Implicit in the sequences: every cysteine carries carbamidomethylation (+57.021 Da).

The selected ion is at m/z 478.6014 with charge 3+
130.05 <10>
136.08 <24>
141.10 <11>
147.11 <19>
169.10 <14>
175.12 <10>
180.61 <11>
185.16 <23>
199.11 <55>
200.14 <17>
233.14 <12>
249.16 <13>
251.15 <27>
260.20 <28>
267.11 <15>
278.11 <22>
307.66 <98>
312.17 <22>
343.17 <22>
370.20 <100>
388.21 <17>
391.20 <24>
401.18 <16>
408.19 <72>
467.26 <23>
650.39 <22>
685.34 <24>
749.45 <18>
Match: HLHEPAVLYNLK - firm
Matched intensity: 64%
Cleavages seen: 7 of 11
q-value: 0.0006
Observed mass: 1432.782 Da
Peptide ends: one end was not made by the enzyme
Order not fixed by the main ion series: H1-L2, E4-P5, L8-N10
Peak assignments: imm Y at 136.08; int. PA-CO at 141.10; y1 at 147.11; int. PA at 169.10; b2-H2O at 233.14; b2 at 251.15; y2 at 260.20; int. HE at 267.11; int. YN at 278.11; b5²⁺ at 307.66; b6²⁺ at 343.17; b3-H2O at 370.20; b3 at 388.21; int. LYN at 391.20; y5 at 650.39; b6 at 685.34; y6 at 749.45

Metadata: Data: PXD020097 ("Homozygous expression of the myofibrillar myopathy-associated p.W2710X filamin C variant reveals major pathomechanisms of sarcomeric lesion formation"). Origin (species): Mus musculus. Sample details: material: soleus muscle fiber sarcoplasm, laser-microdissected; extract: tryptic digest. Peptides were produced with trypsin as the protease. Instrument | Q Exactive.